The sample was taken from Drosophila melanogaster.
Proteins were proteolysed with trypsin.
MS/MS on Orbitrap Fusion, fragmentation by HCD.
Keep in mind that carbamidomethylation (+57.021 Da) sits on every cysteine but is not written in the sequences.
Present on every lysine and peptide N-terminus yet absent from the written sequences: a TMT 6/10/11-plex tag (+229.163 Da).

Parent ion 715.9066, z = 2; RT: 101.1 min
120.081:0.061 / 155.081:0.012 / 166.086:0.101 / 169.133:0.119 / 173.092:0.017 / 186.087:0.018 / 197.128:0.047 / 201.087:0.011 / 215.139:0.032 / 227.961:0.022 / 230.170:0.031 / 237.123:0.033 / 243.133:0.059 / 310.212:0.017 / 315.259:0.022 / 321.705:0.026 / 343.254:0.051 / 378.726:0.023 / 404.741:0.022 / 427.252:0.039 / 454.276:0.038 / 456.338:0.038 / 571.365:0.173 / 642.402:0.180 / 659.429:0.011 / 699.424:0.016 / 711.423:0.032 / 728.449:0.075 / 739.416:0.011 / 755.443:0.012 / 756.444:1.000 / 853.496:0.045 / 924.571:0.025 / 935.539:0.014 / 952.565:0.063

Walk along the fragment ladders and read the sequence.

The precursor has m/z 715.9066 and charge 2+, which gives a neutral mass of 1429.799 Da.

b series, read from the N-terminus, starting from a proton (1.007):
b1 343.254: +342.247 = L/I with the terminal +229.16
b2 456.338: +113.084 = L/I
b3 571.365: +115.027 = D
b4 642.402: +71.037 = A
b5 756.444: +114.042 = N
b6 853.496: +97.052 = P
b7 952.565: +99.069 = V
From the last b ion to the whole peptide (MH+, less water): 460.23 = an unread stretch

Putting the steps together: LLDANPV{460.23}. This is not a full sequence. Mass does not tell L from I, so L stands for either.

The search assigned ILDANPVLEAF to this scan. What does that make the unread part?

LEAF accounts for the 460.23 gap (calc. 460.232).
Total: 1429.802 Da calculated, 1429.799 Da from the precursor.

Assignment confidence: confident
Annotated peaks: 756.444: b5, 642.402: b4, 571.365: b3, 169.133: internal PV-CO, 166.086: y1, 728.449: a5, 952.565: b7, 120.081: F immonium, 243.133: internal LE, 343.254: b1, 197.128: internal PV, 853.496: b6, 456.338: b2, 237.123: y2, 215.139: internal LE-CO, 230.170: whole tag, 924.571: a7, 315.259: a1, 186.087: internal AN, 173.092: internal EA-CO, 310.212: internal PVL, 935.539: b7-NH3, 739.416: b5-NH3, 201.087: internal EA